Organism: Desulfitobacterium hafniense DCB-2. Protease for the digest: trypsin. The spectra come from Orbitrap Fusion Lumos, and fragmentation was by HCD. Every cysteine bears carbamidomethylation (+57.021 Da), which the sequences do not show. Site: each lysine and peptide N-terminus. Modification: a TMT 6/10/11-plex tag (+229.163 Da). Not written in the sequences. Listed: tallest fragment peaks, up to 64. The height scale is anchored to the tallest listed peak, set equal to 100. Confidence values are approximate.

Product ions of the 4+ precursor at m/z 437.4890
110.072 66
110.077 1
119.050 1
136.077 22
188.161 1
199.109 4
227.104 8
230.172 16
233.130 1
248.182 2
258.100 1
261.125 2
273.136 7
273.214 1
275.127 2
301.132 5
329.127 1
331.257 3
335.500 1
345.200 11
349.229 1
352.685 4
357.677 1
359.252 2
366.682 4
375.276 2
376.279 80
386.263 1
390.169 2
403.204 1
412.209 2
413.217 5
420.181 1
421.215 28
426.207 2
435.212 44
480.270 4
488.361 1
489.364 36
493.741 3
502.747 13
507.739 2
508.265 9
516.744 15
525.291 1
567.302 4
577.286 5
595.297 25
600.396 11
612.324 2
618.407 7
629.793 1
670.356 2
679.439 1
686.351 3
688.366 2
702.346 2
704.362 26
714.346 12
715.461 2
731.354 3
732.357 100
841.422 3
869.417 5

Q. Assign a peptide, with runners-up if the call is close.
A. DYSHHYPELK [0.99]

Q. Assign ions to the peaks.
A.
376.279	y1
489.364	y2
618.407	y3
715.461	y4
345.200	b1
508.265	b2
595.297	b3
732.357	b4
366.682	b4^2+
869.417	b5
435.212	b5^2+
516.744	b6^2+
629.793	b8^2+
359.252	y1-NH3
600.396	y3-H2O
349.229	y4-H2O^2+
577.286	b3-H2O
714.346	b4-H2O
357.677	b4-H2O^2+
426.207	b5-H2O^2+
507.739	b6-H2O^2+
480.270	a2
567.302	a3
704.362	a4
841.422	a5
199.109	internal PE-CO
227.104	internal PE
233.130	internal YP-CO
261.125	internal YP
273.136	internal HY-CO
275.127	internal HH
301.132	internal HY
390.169	internal YPE
110.072	immonium H
136.077	immonium Y
230.172	intact tag

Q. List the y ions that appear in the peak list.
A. y1, y2, y3 and y4.

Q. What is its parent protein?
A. Alanine--tRNA ligase (alaS, Q24UT2), residues 330 to 339.

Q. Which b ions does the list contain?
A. b1, b2, b3, b4, b5, b6 and b8.